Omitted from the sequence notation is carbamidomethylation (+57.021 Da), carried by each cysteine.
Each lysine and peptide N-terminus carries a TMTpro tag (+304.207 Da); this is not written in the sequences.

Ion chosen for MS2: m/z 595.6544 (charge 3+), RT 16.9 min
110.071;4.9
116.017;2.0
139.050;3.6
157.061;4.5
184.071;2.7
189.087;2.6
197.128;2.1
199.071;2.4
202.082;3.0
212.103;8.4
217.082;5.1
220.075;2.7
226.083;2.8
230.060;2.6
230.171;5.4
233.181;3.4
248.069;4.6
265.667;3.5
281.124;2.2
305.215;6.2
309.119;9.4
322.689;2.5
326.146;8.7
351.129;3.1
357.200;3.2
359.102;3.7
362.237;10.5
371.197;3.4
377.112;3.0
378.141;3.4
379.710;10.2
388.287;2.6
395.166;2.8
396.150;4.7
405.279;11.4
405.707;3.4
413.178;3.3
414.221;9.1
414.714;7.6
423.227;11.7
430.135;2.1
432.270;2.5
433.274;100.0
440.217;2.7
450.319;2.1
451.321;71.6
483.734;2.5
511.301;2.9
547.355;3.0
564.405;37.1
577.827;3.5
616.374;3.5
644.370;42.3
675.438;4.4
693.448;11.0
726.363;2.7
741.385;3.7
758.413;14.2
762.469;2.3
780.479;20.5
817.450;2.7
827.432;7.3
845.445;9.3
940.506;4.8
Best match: GAPNNSCSEIK
Posterior probability: 99%
Modified residues: only the fixed ones | Monoisotopic mass: 1783.9384 Da | Explained intensity: 75% | Cleavages seen: 9 of 10 | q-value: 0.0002 | Observed mass: 1783.941 Da | Residues the ladder does not order: P3-N4
Identified fragments:
110.071;4.9 "?"
116.017;2.0 "?"
139.050;3.6 "?"
157.061;4.5 "?"
184.071;2.7 "int. NS-H2O"
189.087;2.6 "int. SE-CO"
197.128;2.1 "?"
199.071;2.4 "int. SE-H2O"
202.082;3.0 "int. NS"
212.103;8.4 "int. PN"
217.082;5.1 "int. SE"
220.075;2.7 "int. SC-CO"
226.083;2.8 "?"
230.060;2.6 "int. SC-H2O"
230.171;5.4 "?"
233.181;3.4 "?"
248.069;4.6 "int. SC"
265.667;3.5 "?"
281.124;2.2 "?"
305.215;6.2 "tag ion"
309.119;9.4 "?"
322.689;2.5 "?"
326.146;8.7 "int. PNN"
351.129;3.1 "?"
357.200;3.2 "?"
359.102;3.7 "int. CSE-H2O"
362.237;10.5 "b1+"
371.197;3.4 "?"
377.112;3.0 "int. CSE"
378.141;3.4 "?"
379.710;10.2 "?"
388.287;2.6 "?"
395.166;2.8 "?"
396.150;4.7 "?"
405.279;11.4 "a2+"
405.707;3.4 "?"
413.178;3.3 "int. PNNS"
414.221;9.1 "?"
414.714;7.6 "?"
423.227;11.7 "?"
430.135;2.1 "?"
432.270;2.5 "?"
433.274;100.0 "b2+"
440.217;2.7 "?"
450.319;2.1 "?"
451.321;71.6 "y1+"
483.734;2.5 "?"
511.301;2.9 "?"
547.355;3.0 "?"
564.405;37.1 "y2+"
577.827;3.5 "?"
616.374;3.5 "a4+"
644.370;42.3 "b4+"
675.438;4.4 "y3-H2O+"
693.448;11.0 "y3+"
726.363;2.7 "?"
741.385;3.7 "b5-NH3+"
758.413;14.2 "b5+"
762.469;2.3 "y4-H2O+"
780.479;20.5 "y4+"
817.450;2.7 "a6+"
827.432;7.3 "b6-H2O+"
845.445;9.3 "b6+"
940.506;4.8 "y5+"

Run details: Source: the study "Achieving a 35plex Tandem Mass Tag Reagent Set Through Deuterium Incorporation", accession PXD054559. Origin (species): Homo sapiens. Protein cleavage by trypsin. For these spectra the fragmentation method was HCD.